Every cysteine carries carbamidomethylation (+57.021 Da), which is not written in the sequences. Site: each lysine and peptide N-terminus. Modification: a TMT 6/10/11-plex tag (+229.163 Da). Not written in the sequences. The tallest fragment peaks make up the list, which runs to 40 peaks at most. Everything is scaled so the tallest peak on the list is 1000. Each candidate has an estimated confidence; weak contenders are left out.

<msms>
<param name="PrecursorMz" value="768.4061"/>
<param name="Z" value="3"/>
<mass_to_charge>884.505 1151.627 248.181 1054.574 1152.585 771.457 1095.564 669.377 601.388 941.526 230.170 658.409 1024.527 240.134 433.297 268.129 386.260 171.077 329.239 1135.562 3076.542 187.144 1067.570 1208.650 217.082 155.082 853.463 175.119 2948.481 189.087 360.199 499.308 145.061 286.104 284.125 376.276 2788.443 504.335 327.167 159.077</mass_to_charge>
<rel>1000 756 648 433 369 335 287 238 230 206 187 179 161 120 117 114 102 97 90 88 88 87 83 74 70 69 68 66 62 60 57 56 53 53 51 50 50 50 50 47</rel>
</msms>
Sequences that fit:
* VGP[Oxidation]P[Oxidation]GPSGNAGPP[Oxidation]GP[Oxidation]P[Oxidation]GPAGK (more likely than not)
Labelled peaks:
int SG	145.061
int GP	155.082
int GP[Oxidation]	171.077
whole tag	230.170
int P[Oxidation]GP	268.129
int GP[Oxidation]P[Oxidation]	284.125
b1	329.239
y1	376.276
b2	386.260
y2	433.297
b3	499.308
y3	504.335
y4	601.388
y5	658.409
b5	669.377
y6	771.457
b7	853.463
y7	884.505
y8	941.526
b9	1024.527
y9	1054.574
a10	1067.570
b10	1095.564
b11-NH3	1135.562
y10	1151.627
b11	1152.585
y11	1208.650

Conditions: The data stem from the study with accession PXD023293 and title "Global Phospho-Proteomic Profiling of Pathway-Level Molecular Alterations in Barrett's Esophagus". The sample under study is from Homo sapiens. Recorded for this sample: material: esophageal biopsy; multiplexed: Barrett's esophagus, paired adjacent normal and non-Barrett's control biopsies. Protein digestion was performed with trypsin. For these measurements the instrument was Q Exactive HF-X. Where isotope peaks gave a fragment's charge, it was converted to its singly charged m/z.